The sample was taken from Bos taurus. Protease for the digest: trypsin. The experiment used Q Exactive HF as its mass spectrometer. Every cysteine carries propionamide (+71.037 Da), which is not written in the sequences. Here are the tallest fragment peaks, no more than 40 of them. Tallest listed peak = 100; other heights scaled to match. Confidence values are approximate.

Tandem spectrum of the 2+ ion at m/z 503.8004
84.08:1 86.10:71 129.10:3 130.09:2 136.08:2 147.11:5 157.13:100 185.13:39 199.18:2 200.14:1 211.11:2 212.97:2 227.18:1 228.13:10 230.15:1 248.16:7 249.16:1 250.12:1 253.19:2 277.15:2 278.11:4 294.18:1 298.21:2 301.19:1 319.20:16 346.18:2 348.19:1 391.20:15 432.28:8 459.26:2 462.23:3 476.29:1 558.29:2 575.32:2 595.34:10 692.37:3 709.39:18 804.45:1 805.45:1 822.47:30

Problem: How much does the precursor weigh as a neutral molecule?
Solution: In daltons, 1005.586, from (m/z − 1.00728) × 2.

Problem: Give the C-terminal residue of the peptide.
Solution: Lysine, K.

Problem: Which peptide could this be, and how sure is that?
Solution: AILNYIATK
Reliability: 99%
Other candidates: none

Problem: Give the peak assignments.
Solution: 84.08: Imm-K-NH3; 86.10: Imm-L/I; 129.10: y(1)-H2O; 130.09: y(1)-NH3; 136.08: Imm-Y; 147.11: y(1); 157.13: a(2); 185.13: b(2); 199.18: int. IL-CO; 200.14: int. LN-CO; 227.18: int. IL; 228.13: int. LN; 230.15: y(2)-H2O; 248.16: y(2); 249.16: int. YI-CO; 250.12: int. NY-CO; 277.15: int. YI; 278.11: int. NY; 298.21: b(3); 301.19: y(3)-H2O; 319.20: y(3); 348.19: int. YIA; 391.20: int. LNY; 432.28: y(4); 462.23: int. NYIA; 558.29: b(5)-NH3; 575.32: b(5); 595.34: y(5); 709.39: y(6); 804.45: y(7)-H2O; 805.45: y(7)-NH3; 822.47: y(7)